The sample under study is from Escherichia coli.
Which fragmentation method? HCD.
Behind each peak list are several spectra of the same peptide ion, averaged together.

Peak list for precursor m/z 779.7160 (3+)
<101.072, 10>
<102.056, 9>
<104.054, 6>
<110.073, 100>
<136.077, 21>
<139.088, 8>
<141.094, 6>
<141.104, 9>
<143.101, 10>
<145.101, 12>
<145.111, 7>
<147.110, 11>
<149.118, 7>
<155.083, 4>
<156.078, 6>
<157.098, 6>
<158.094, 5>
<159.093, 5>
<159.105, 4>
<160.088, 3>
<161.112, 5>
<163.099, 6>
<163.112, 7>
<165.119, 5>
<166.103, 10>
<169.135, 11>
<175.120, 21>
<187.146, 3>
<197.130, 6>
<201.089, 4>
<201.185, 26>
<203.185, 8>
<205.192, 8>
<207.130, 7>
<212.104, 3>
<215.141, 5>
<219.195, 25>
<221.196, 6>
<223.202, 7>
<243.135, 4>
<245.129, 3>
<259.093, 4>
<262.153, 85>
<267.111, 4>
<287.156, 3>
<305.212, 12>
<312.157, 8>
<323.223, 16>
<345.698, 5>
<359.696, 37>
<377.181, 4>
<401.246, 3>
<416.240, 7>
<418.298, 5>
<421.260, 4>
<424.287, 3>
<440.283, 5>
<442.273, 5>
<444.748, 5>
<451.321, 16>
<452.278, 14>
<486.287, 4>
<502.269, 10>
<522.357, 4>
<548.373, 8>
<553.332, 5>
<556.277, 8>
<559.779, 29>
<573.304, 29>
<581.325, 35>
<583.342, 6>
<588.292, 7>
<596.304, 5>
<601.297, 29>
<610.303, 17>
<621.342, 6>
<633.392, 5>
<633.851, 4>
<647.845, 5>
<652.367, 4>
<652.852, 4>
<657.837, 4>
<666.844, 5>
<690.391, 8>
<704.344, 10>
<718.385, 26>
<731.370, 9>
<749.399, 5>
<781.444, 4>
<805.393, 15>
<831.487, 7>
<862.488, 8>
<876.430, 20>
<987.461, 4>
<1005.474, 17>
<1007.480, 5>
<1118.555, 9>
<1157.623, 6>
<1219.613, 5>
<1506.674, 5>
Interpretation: [iTRAQ8plex]-FEHIGDDTLEATMPVDSR
Chance of being right: 0.99
Chemical formula: C93[13C]7H157N26[15N]O35S
Calculated monoisotopic mass: 2336.1261 Da
Bond coverage: 16 of 17
Protein: 1,4-dihydroxy-2-naphthoyl-CoA hydrolase (menI, P77781)
Protein positions: 28-45
Residues the ladder does not order: P14-V15
What each peak is: 175.120 = y1, 262.153 = y2, 377.181 = y3, 573.304 = y5, 287.156 = y5++, 704.344 = y6, 805.393 = y7, 876.430 = y8, 1005.474 = y9, 1506.674 = y14, 452.278 = b1, 581.325 = b2, 718.385 = b3, 359.696 = b3++, 416.240 = b4++, 444.748 = b5++, 502.269 = b6++, 1118.555 = b7, 559.779 = b7++, 1219.613 = b8, 610.303 = b8++, 666.844 = b9++, 731.370 = b10++, 158.094 = y1-NH3, 245.129 = y2-NH3, 556.277 = y5-NH3, 987.461 = y9-H2O, 601.297 = b8-H2O++, 657.837 = b9-H2O++, 424.287 = a1, 553.332 = a2, 690.391 = a3, 169.135 = int PV-CO, 187.146 = int TL-CO, 197.130 = int PV, 201.089 = int EA, 215.141 = int TL, 243.135 = int LE, 267.111 = int EH, 312.157 = int PVD, 102.056 = immonium E, 104.054 = immonium M, 110.073 = immonium H, 305.212 = cleaved tag